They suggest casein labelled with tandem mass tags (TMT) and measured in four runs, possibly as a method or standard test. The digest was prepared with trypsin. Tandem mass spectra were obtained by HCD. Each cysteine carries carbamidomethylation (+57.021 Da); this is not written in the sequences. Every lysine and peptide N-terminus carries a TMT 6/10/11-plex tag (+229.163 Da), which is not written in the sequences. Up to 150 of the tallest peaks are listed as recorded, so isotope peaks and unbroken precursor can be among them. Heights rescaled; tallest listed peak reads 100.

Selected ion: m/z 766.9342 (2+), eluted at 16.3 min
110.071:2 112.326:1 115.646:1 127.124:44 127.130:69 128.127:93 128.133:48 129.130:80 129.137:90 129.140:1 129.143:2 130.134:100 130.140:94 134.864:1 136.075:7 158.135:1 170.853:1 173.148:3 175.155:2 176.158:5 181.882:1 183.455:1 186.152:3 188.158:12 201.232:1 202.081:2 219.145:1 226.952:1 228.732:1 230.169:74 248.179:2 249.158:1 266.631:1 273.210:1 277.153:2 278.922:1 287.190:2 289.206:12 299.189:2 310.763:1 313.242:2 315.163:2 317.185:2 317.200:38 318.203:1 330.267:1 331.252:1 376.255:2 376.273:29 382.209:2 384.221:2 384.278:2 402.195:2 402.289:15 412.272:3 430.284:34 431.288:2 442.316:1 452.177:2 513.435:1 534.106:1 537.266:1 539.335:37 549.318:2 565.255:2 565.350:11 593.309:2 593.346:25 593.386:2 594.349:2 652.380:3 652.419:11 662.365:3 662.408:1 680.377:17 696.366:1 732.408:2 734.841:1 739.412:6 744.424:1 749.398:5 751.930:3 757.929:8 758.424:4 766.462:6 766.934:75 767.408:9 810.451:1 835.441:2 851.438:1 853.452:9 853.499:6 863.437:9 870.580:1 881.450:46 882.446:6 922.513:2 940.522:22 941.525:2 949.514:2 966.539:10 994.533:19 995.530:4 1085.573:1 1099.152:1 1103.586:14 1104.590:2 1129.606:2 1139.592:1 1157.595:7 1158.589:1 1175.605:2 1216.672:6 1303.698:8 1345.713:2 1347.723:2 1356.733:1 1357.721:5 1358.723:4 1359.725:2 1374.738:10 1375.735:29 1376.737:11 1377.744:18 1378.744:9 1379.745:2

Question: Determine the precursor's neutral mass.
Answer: It comes to 1531.854 Da, via (m/z − 1.00728) × 2.

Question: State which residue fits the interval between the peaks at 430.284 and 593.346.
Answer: Between the peaks lies a gap of 163.062, matching tyrosine (Y), for which the residue mass is 163.063.

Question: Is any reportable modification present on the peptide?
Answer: No, none to report.

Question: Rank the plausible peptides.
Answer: SLYSSNIYK 99%

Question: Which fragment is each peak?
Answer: 376.27 y1 +K; 539.34 y2 +Y; 652.42 y3 +I; 853.50 y5 +SN; 940.52 y6 +S; 1103.59 y7 +Y; 1216.67 y8 +L; 317.20 b1 +S; 430.28 b2 +L; 593.35 b3 +Y; 680.38 b4 +S; 881.45 b6 +SN; 994.53 b7 +I; 1157.60 b8 +Y; 922.51 y6-H2O; 1085.57 y7-H2O; 412.27 b2-H2O; 662.37 b4-H2O; 749.40 b5-H2O; 863.44 b6-H2O; 1139.59 b8-H2O; 289.21 a1; 402.29 a2; 565.35 a3; 652.38 a4; 853.45 a6; 966.54 a7; 1129.61 a8; 757.93 p-H2O^2; 766.93 p^2; 202.08 internal-SN; 249.16 internal-LY-CO; 277.15 internal-LY; 315.16 internal-SNI; 402.20 internal-SSNI; 452.18 internal-YSSN; 136.08 Y immonium; 230.17 cleaved tag; 127.12 reporter ion; 127.13 reporter ion; 128.13 reporter ion; 128.13 reporter ion; 129.13 reporter ion; 129.14 reporter ion; 129.14 reporter ion; 129.14 reporter ion; 130.13 reporter ion; 130.14 reporter ion; 318.20 b1 13C; 431.29 b2 13C; 594.35 b3 13C; 882.45 b6 13C; 941.53 y6 13C; 995.53 b7 13C; 1104.59 y7 13C; 1158.59 b8 13C